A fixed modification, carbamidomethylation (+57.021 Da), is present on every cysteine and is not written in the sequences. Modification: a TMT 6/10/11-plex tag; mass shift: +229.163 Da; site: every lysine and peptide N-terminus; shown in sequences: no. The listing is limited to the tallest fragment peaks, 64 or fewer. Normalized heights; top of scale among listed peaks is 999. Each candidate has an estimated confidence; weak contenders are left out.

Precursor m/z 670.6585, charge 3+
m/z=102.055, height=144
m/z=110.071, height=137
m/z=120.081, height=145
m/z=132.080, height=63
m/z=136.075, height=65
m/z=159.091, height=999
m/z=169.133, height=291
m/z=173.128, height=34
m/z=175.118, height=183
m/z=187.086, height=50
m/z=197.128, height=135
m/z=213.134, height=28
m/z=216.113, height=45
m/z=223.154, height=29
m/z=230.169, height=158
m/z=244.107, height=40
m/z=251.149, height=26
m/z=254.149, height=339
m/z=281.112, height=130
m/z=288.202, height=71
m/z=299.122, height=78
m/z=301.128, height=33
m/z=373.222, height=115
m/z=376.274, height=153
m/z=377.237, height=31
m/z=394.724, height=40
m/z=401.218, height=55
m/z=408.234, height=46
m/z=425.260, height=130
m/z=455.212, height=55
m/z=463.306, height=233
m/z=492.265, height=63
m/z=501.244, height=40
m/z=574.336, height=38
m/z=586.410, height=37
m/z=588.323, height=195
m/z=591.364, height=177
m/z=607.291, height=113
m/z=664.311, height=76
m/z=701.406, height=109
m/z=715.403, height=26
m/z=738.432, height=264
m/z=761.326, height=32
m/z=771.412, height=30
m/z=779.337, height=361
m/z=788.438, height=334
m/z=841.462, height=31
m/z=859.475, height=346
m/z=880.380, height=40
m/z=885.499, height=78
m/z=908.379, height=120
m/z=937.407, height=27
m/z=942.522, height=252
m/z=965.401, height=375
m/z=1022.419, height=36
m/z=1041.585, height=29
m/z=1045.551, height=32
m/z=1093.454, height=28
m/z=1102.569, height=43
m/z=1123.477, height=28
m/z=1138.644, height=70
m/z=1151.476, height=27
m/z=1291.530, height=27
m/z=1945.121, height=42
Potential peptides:
1) FDDGDEGWASLYHIR	confident, 99%
PTMs: only the fixed ones
Mass error: +2.7 ppm
Order taken from the database: none
Fragment ions:
y_1 175.118
y_2 288.202
y_3 425.260
y_3²⁺ 213.134
y_4 588.323
y_5 701.406
y_6 788.438
y_6²⁺ 394.724
y_7 859.475
y_8 1045.551
y_9 1102.569
b_1 377.237
b_2 492.265
b_3 607.291
b_4 664.311
b_5 779.337
b_6 908.379
b_7 965.401
b_8 1151.476
y_3-NH3 408.234
y_6-NH3 771.412
y_7-H2O 841.462
b_5-H2O 761.326
b_10-H2O 1291.530
a_6 880.380
a_7 937.407
a_8 1123.477
GW-CO internal 216.113
HI-CO internal 223.154
GW internal 244.107
HI internal 251.149
YH internal 301.128
SLYH internal 501.244
immonium E 102.055
immonium H 110.071
immonium F 120.081
immonium Y 136.075
immonium W 159.091
whole tag 230.169

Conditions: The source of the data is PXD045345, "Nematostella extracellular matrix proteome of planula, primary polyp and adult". Biological source: Nematostella vectensis. Recorded for this sample: material: decellularized mesoglea (extracellular matrix). The protease used was trypsin. Acquisition was done on Q Exactive.